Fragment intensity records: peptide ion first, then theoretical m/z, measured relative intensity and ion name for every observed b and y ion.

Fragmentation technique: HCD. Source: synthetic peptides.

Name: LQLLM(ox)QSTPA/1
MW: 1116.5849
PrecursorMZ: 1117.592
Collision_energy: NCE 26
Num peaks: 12
187.108 106 y2
242.150 272 b2
288.155 30 y3
355.234 571 b3
468.318 370 b4
503.246 54 y5
615.353 643 b5
650.281 212 y6
743.412 799 b6
763.365 53 y7
830.444 392 b7
931.492 999 b8

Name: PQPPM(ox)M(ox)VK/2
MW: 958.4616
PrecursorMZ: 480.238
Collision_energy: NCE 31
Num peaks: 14
147.113 19 y1
226.119 822 b2
246.181 5 y2
319.156 35 y5^2
323.171 3 b3
367.682 226 y6^2
393.217 16 y3
420.224 2 b4
540.252 34 y4
567.260 4 b5
637.305 119 y5
714.295 4 b6
734.358 999 y6
862.416 3 y7

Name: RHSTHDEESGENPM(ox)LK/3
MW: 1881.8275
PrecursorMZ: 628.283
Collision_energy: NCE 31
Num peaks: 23
147.113 170 y1
260.197 55 y2
310.157 92 b5^2
367.670 948 b6^2
432.191 857 b7^2
482.247 148 b4
496.713 999 b8^2
504.285 325 y4
540.229 381 b9^2
568.739 155 b10^2
618.328 151 y5
619.306 312 b5
633.261 280 b11^2
690.282 772 b12^2
701.301 53 y12^2
751.825 49 y13^2
804.392 274 y7
812.326 165 b14^2
863.375 60 b7
891.424 501 y8
1020.467 320 y9
1264.536 69 y11
1265.514 61 b11

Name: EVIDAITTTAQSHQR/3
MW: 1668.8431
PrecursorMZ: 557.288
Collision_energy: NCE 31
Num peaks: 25
175.119 84 y1
229.118 811 b2
303.178 154 y2
342.202 29 b3
363.686 77 y6^2
414.210 180 y7^2
440.236 168 y3
457.229 23 b4
464.733 330 y8^2
515.257 999 y9^2
527.268 318 y4
528.266 88 b5
571.799 467 y10^2
607.318 427 y11^2
655.327 320 y5
664.831 750 y12^2
721.373 333 y13^2
726.364 366 y6
827.412 384 y7
928.460 366 y8
1029.507 536 y9
1142.591 30 y10
1143.589 21 b11
1213.628 13 y11
1328.655 10 y12

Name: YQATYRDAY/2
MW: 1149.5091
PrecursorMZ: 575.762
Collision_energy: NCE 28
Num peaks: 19
182.081 58 y1
253.118 10 y2
292.129 404 b2
363.166 70 b3
368.145 1 y3
392.193 1 b6^2
394.682 8 y6^2
449.706 12 b7^2
464.214 9 b4
485.225 126 b8^2
494.230 20 y8^2
524.246 33 y4
687.310 91 y5
783.378 8 b6
788.357 235 y6
859.394 999 y7
898.405 15 b7
969.442 36 b8
987.453 65 y8

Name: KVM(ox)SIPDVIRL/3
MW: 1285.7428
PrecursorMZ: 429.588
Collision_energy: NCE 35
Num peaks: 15
132.102 922 y1
188.107 49 b3^2
201.147 20 y3^2
228.171 62 b2
288.203 237 y2
356.721 521 y6^2
375.206 157 b3
401.287 608 y3
462.238 296 b4
500.281 48 b9^2
500.355 673 y4
575.322 213 b5
615.382 999 y5
712.435 909 y6
787.402 73 b7

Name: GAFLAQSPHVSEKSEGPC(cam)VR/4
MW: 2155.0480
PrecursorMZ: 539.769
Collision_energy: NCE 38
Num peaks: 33
129.066 235 b2
175.119 335 y1
266.139 96 y4^2
274.187 61 y2
276.134 516 b3
294.650 57 y5^2
389.218 55 b4
434.218 81 y3
462.226 291 y12^3
466.735 140 y8^2
494.577 218 y13^3
523.588 72 y14^3
523.595 72 b15^3
531.271 400 y4
566.274 66 y15^3
574.772 226 y10^2
588.292 999 y5
589.953 150 y16^3
624.306 310 y11^2
675.346 169 b7
692.836 652 y12^2
717.335 414 y6
741.362 830 y13^2
784.878 439 y14^2
784.889 439 b15^2
804.367 662 y7
848.907 78 y15^2
884.426 322 y16^2
932.462 232 y8
1061.504 113 y9
1148.536 512 y10
1247.605 228 y11
1384.664 70 y12

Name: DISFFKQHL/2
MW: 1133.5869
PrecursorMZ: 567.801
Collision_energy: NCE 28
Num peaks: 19
132.102 38 y1
229.118 407 b2
269.161 226 y2
316.150 217 b3
336.695 40 y5^2
397.219 118 y3
410.229 152 y6^2
453.745 999 y7^2
463.219 29 b4
502.253 250 b8^2
510.287 219 y8^2
525.314 186 y4
610.287 25 b5
672.383 320 y5
738.382 16 b6
819.451 186 y6
866.441 98 b7
906.483 578 y7
1003.500 32 b8

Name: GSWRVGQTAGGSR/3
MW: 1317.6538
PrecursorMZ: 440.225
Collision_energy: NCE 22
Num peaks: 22
145.061 101 b2
224.119 70 y5^2
274.643 92 y6^2
319.172 79 y3
322.169 12 b6^2
376.194 999 y4
386.198 142 b7^2
416.717 17 y9^2
436.722 165 b8^2
447.231 458 y5
472.241 72 b9^2
487.241 83 b4
494.768 114 y10^2
500.752 11 b10^2
548.279 292 y6
586.310 72 b5
587.807 465 y11^2
643.331 61 b6
676.337 16 y7
733.359 14 y8
771.390 179 b7
872.437 75 b8

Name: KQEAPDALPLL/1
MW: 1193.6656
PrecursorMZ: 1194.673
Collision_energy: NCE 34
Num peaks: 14
245.186 28 y2
257.161 63 b2
342.239 382 y3
386.203 72 b3
455.323 46 y4
457.241 253 b4
554.293 31 b5
669.320 219 b6
738.440 151 y7
740.357 250 b7
809.477 31 y8
853.441 999 b8
950.494 37 b9
1063.578 91 b10

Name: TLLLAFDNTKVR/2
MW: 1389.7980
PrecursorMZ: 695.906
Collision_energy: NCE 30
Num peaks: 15
175.119 128 y1
215.139 672 b2
328.223 580 b3
440.238 32 y7^2
441.307 89 b4
475.756 132 y8^2
512.344 33 b5
532.298 274 y9^2
588.840 493 y10^2
645.382 34 y11^2
732.400 249 y6
879.468 738 y7
950.505 999 y8
1063.589 513 y9
1176.674 287 y10

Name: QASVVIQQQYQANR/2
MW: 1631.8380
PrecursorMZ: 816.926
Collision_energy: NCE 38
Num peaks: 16
175.119 324 y1
200.103 480 b2
287.135 292 b3
289.162 135 y2
360.199 232 y3
386.203 142 b4
485.272 59 b5
488.258 246 y4
651.321 228 y5
779.379 327 y6
907.438 542 y7
1035.497 862 y8
1148.581 999 y9
1247.649 586 y10
1346.718 119 y11
1433.750 169 y12

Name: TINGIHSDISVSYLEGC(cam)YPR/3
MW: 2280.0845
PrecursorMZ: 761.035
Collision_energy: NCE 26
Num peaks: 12
215.139 210 b2
272.172 134 y2
595.266 161 y4
612.815 190 b12^2
652.287 851 y5
781.330 999 y6
894.414 433 y7
1038.521 160 b10
1057.477 199 y8
1137.590 159 b11
1144.509 207 y9
1387.685 161 b13